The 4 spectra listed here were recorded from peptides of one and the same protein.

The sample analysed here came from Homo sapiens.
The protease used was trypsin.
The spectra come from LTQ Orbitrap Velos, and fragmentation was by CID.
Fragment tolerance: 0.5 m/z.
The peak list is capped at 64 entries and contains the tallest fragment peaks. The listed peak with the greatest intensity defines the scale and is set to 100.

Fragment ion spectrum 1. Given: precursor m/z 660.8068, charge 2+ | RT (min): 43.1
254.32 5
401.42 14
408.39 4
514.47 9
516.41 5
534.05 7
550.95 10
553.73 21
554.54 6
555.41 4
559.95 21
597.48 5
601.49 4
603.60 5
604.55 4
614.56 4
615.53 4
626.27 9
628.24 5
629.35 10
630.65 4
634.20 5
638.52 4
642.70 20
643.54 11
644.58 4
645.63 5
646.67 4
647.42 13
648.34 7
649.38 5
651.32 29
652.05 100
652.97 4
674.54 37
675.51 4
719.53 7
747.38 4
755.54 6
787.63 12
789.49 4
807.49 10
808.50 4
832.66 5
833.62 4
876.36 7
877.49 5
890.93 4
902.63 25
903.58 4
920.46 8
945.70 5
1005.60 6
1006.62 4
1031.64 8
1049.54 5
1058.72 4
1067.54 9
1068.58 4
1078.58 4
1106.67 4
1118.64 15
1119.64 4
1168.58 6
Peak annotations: 254.32 [y2], 401.42 [y3], 514.47 [y4], 674.54 [y5], 787.63 [y6], 902.63 [y7], 1031.64 [y8], 1118.64 [y9], 559.95 [y9++], 647.42 [b6], 807.49 [b7], 920.46 [b8], 1067.54 [b9], 1168.58 [b10], 550.95 [y9-H2O++], 629.35 [b6-H2O], 789.49 [b7-H2O], 1049.54 [b9-H2O], 652.05 [prec-H2O++], 648.34 [b6 isotope], 675.51 [y5 isotope], 808.50 [b7 isotope], 903.58 [y7 isotope], 1068.58 [b9 isotope], 1119.64 [y9 isotope]
Proposed sequence: SDSEDIC[Carbamidomethyl]LFTK[Label:13C(6)] 99%

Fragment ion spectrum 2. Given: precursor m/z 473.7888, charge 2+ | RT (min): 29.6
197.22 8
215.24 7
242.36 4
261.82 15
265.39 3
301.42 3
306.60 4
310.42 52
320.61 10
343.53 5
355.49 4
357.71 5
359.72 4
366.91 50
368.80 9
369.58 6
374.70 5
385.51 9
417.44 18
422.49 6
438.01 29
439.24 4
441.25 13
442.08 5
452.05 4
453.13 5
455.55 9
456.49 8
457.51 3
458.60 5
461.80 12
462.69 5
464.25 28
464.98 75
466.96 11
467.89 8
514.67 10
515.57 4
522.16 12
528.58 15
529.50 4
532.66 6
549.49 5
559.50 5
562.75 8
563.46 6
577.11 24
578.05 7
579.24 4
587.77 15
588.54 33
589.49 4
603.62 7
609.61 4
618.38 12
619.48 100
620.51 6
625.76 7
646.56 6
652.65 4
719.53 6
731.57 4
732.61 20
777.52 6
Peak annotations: 385.51 [y3], 261.82 [y4++], 619.48 [y5], 732.61 [y6], 366.91 [y6++], 417.44 [y7++], 215.24 [b2], 197.22 [b2-H2O], 310.42 [y5++ or b3-H2O], 464.98 [prec-H2O++], 620.51 [y5 isotope]
Proposed sequence: LTLPHSIR[Label:13C(6)15N(4)] 95%

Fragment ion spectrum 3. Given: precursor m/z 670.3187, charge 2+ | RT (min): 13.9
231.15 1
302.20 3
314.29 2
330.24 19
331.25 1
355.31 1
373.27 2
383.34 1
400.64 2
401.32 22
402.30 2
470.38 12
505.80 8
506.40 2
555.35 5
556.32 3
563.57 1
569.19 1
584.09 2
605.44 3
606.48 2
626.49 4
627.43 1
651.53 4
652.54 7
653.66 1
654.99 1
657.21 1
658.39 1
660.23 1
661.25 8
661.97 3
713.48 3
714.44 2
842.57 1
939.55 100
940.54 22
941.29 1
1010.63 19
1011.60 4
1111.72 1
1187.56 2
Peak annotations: 626.49 [y6], 713.48 [y7], 939.55 [y9], 1010.63 [y10], 505.80 [y10++], 555.35 [y11++], 330.24 [b3], 401.32 [b4], 714.44 [b7], 302.20 [a3], 470.38 [y9++ or a5], 402.30 [b4 isotope], 940.54 [y9 isotope], 1011.60 [y10 isotope]
Proposed sequence: DDVAPESGDTTVK[Label:13C(6)] 99%

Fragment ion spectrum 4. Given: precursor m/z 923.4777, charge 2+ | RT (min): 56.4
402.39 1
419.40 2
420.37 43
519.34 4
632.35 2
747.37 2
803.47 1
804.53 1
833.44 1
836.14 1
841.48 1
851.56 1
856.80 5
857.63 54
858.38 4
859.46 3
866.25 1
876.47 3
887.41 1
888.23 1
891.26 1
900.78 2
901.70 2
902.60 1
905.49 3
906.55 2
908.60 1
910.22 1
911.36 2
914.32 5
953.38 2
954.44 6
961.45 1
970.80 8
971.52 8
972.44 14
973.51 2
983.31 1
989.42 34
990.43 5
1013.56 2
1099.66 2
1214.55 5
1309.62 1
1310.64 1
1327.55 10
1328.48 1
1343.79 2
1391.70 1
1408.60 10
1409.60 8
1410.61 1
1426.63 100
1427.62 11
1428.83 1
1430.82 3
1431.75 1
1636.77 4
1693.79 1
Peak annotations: 420.37 [y4], 519.34 [y5], 857.63 [y8], 970.80 [y9], 1343.79 [y12], 1430.82 [y13], 876.47 [b8], 989.42 [b9], 1214.55 [b11], 1327.55 [b12], 1426.63 [b13], 1636.77 [b15], 971.52 [b9-H2O], 972.44 [b9-NH3], 1408.60 [b13-H2O], 914.32 [prec-H2O++], 973.51 [b9-NH3 isotope], 990.43 [b9 isotope], 1328.48 [b12 isotope], 1409.60 [b13-H2O isotope], 1427.62 [b13 isotope], 1431.75 [y13 isotope]
Proposed sequence: ATNESEDEIPQLVPIGK[Label:13C(6)] 99%

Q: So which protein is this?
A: Ribosomal L1 domain-containing protein 1 (RSL1D1, O76021).

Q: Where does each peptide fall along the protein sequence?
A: LTLPHSIR (82-89), SDSEDICLFTK (90-100), DDVAPESGDTTVK (319-331), ATNESEDEIPQLVPIGK (357-373).

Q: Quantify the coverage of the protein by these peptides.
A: That is 49 of 490 residues, so 10%.